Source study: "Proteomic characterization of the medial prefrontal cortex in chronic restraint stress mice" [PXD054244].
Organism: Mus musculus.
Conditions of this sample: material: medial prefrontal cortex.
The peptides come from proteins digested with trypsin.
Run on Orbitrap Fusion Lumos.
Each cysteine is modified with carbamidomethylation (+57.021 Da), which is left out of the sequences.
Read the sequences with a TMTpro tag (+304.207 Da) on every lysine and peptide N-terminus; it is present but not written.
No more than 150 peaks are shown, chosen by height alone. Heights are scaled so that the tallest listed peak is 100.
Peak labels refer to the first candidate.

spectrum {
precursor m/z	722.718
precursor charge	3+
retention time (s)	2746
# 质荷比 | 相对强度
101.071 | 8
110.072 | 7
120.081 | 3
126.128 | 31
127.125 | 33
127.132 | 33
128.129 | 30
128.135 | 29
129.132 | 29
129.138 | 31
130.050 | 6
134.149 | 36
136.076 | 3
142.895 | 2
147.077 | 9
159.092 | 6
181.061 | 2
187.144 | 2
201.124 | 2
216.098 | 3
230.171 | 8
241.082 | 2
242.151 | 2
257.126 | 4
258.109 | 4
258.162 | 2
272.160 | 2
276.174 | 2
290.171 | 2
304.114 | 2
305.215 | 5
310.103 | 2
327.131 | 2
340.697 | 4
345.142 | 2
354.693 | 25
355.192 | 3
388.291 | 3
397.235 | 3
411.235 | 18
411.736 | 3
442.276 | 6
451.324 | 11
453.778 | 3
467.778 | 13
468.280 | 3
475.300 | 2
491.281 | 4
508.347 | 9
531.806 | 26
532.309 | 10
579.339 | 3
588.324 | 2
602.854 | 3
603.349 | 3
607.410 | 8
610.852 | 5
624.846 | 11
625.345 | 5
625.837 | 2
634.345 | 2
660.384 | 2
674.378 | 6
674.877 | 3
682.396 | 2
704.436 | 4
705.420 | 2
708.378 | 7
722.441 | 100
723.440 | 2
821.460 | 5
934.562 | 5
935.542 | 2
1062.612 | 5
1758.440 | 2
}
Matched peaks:
147.077 y1
442.276 b1
579.339 b2
290.171 b2(2+)
708.378 b3
354.693 b3(2+)
821.460 b4
411.235 b4(2+)
467.778 b5(2+)
1062.612 b6
531.806 b6(2+)
624.846 b7(2+)
674.378 b8(2+)
257.126 y2-18
258.109 y2-17
345.142 y3-17
216.098 internal SQ
242.151 internal LQ
304.114 internal TDS
101.071 Imm-Q
110.072 Imm-H
159.092 Imm-W
305.215 cleaved tag
126.128 reporter ion
127.125 reporter ion
127.132 reporter ion
128.129 reporter ion
128.135 reporter ion
129.132 reporter ion
129.138 reporter ion
134.149 reporter ion
355.192 b3(2+) isotope
411.736 b4(2+) isotope
468.280 b5(2+) isotope
532.309 b6(2+) isotope
625.345 b7(2+) isotope
674.877 b8(2+) isotope
Top candidate: HHEILQWVLQTDSQQ (prob. 99%)
Monoisotopic mass: 2165.1190 Da; Intensity explained: 67%; Source protein: Leucine-rich repeat-containing protein 59 (Lrrc59, Q922Q8); Protein positions: 293-307; Protein's organism: Mus musculus; Precursor neutral mass: 2165.132 Da; Residues whose order the peaks leave open: L9-Q14